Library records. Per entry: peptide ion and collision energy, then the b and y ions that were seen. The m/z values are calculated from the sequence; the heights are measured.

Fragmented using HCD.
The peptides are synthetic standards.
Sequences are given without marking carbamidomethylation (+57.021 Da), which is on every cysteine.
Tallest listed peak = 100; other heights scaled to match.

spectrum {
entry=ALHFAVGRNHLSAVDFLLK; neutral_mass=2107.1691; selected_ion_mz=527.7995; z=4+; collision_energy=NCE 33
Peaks
147.113[63] y1
185.128[19] b2
260.197[35] y2
322.187[35] b3
368.533[19] b10³⁺
373.281[11] y3
435.239[29] b12³⁺
458.918[11] b13³⁺
469.256[20] b4
483.767[14] b9²⁺
520.349[30] y4
530.283[25] b15³⁺
552.297[100] b10²⁺
596.337[24] y16³⁺
635.376[58] y5
639.361[13] b6
642.023[44] y17³⁺
652.355[14] b12²⁺
687.873[10] b13²⁺
734.445[26] y6
784.949[10] y14²⁺
794.921[50] b15²⁺
805.482[32] y7
820.468[18] y15²⁺
892.514[74] y8
894.002[15] y16²⁺
966.527[11] b9
}

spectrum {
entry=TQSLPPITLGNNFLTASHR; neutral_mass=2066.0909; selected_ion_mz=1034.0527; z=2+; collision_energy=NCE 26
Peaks
175.119[2] y1
230.114[5] b2
317.146[6] b3
399.210[2] y3
430.230[3] b4
571.295[2] y5
737.419[2] b7
819.442[100] y15²⁺
875.984[4] y16²⁺
919.500[5] y17²⁺
1116.554[6] y10
1229.639[4] y11
1330.686[8] y12
1540.823[8] y14
1637.876[30] y15
}

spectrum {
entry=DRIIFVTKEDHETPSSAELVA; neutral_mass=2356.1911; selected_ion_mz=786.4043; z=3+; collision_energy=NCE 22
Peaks
189.123[29] y2
302.207[4] y3
742.381[12] b12²⁺
773.404[4] y8
792.904[22] b13²⁺
884.947[2] b15²⁺
928.463[8] b16²⁺
963.981[10] b17²⁺
1028.503[100] b18²⁺
1085.045[93] b19²⁺
}

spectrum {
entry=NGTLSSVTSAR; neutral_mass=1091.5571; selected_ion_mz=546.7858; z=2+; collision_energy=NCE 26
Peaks
172.072[9] b2
175.119[8] y1
246.156[2] y2
273.119[20] b3
333.188[7] y3
434.236[20] y4
473.235[2] b5
533.304[16] y5
620.336[42] y6
707.368[100] y7
820.452[62] y8
921.500[11] y9
}

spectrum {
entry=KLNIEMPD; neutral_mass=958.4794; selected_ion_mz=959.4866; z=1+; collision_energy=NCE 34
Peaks
231.098[53] y2
242.186[11] b2
356.229[41] b3
362.138[16] y3
469.313[44] b4
729.396[100] b6
826.449[5] b7
}

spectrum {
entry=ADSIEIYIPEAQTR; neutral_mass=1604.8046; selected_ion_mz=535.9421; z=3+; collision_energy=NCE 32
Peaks
175.119[22] y1
187.071[6] b2
274.103[5] b3
351.182[55] y6²⁺
387.187[8] b4
404.225[3] y3
475.262[26] y4
516.230[8] b5
604.305[15] y5
629.314[10] b6
701.358[100] y6
792.377[10] b7
814.442[5] y7
905.461[3] b8
977.505[6] y8
}

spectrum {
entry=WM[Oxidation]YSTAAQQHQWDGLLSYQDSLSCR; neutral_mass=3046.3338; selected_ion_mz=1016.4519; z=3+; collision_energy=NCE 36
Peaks
175.119[24] y1
334.122[42] b2
335.150[5] y2
422.182[23] y3
497.185[4] b3
535.266[8] y4
622.298[100] y5
737.325[30] y6
865.383[29] y7
1028.447[25] y8
1115.479[69] y9
1228.563[34] y10
1398.668[39] y12
1513.695[18] y13
1699.774[13] y14
}

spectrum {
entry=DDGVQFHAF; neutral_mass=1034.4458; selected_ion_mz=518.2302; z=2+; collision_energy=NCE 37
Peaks
166.086[100] y1
231.061[71] b2
237.123[10] y2
288.083[67] b3
374.182[64] y3
521.251[15] y4
649.309[13] y5
805.399[11] y7
}

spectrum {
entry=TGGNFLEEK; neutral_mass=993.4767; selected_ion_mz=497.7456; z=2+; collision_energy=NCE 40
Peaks
147.113[100] y1
159.076[88] b2
216.098[28] b3
276.155[37] y2
330.141[9] b4
390.200[12] y6²⁺
405.198[36] y3
477.209[5] b5
518.282[45] y4
665.350[25] y5
779.393[10] y6
836.415[22] y7
893.436[31] y8
}

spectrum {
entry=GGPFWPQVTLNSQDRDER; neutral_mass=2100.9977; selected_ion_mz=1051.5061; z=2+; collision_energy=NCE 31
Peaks
175.119[19] y1
212.103[5] b3
304.162[100] y2
359.171[14] b4
419.188[4] y3
545.251[33] b5
575.290[31] y4
690.317[3] y5
779.384[34] y13²⁺
869.430[3] b8
872.424[12] y14²⁺
994.485[5] y16²⁺
1557.762[10] y13
1798.851[11] b16
}